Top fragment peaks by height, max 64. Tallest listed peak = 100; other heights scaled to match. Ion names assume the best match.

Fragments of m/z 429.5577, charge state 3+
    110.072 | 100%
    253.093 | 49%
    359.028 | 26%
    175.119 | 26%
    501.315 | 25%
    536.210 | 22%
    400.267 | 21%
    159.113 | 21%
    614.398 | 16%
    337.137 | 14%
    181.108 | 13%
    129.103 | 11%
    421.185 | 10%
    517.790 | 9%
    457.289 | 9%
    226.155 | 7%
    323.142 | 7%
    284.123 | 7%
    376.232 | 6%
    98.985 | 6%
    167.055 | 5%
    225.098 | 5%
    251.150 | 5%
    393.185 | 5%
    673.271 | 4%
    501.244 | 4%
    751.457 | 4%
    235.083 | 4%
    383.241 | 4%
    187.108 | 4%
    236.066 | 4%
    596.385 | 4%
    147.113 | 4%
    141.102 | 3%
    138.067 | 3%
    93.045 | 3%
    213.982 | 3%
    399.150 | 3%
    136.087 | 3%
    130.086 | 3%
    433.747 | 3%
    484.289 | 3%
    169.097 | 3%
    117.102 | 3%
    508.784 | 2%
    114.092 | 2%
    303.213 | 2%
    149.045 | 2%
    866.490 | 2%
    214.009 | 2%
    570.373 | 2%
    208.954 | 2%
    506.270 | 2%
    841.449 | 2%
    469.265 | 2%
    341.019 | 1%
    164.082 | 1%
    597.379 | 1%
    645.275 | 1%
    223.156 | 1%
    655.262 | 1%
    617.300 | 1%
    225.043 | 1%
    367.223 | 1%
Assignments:
175.119 → y1 +R
303.213 → y2 +K
400.267 → y3 +P
501.315 → y4 +T
614.398 → y5 +L
751.457 → y6 +H
376.232 → y6^2
866.490 → y7 +D
433.747 → y7^2
469.265 → y8^2 +A
517.790 → y9^2 +P
253.093 → b2 +HD
421.185 → b4 +PA
536.210 → b5 +D
673.271 → b6 +H
337.137 → b6^2
383.241 → y3-NH3
484.289 → y4-NH3
596.385 → y5-H2O
367.223 → y6-H2O^2
508.784 → y9-H2O^2
235.083 → b2-H2O
655.262 → b6-H2O
225.098 → a2
645.275 → a6
141.102 → internal PA-CO
169.097 → internal PA
223.156 → internal HL-CO
226.155 → internal PK
251.150 → internal HL
284.123 → internal DPA
399.150 → internal DPAD
110.072 → imm(H)
What it could be: {"HDPADHLTPKR": "almost certain, 99%"}
PTMs: none
Chemical formula: C55H87N19O17
Calculated monoisotopic mass: 1285.6527 Da
Error: -1.1 ppm
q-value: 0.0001

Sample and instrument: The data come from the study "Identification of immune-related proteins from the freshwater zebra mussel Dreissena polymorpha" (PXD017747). The specimen is from Dreissena polymorpha. The proteins were cleaved with trypsin. Run on Q Exactive HF.